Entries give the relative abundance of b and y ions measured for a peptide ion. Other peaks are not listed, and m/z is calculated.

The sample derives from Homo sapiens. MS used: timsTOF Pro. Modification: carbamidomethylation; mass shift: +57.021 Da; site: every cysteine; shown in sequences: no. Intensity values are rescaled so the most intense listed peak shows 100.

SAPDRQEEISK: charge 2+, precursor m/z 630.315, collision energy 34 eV
1. 347.229 -- 93 "y3"
2. 476.271 -- 41 "y4"
3. 527.257 -- 67 "b5"
4. 913.401 -- 52 "b8"
5. 1026.485 -- 100 "b9"
6. 1113.517 -- 13 "b10"

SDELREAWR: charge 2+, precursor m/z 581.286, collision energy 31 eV
1. 332.109 -- 53 "b3"
2. 361.198 -- 90 "y2"
3. 432.235 -- 61 "y3"
4. 445.193 -- 59 "b4"
5. 561.278 -- 51 "y4"
6. 601.294 -- 94 "b5"
7. 730.337 -- 17 "b6"
8. 801.374 -- 100 "b7"
9. 987.453 -- 27 "b8"

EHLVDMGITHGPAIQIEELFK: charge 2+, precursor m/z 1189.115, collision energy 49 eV
1. 294.181 -- 86 "y2"
2. 380.193 -- 100 "b3"
3. 407.265 -- 75 "y3"
4. 479.261 -- 16 "b4"
5. 536.308 -- 62 "y4"
6. 594.288 -- 48 "b5"
7. 725.329 -- 63 "b6"
8. 895.434 -- 97 "b8"
9. 906.493 -- 19 "y7"
10. 1133.541 -- 33 "b10"
11. 1187.667 -- 41 "y10"
12. 1190.562 -- 19 "b11"
13. 1244.688 -- 94 "y11"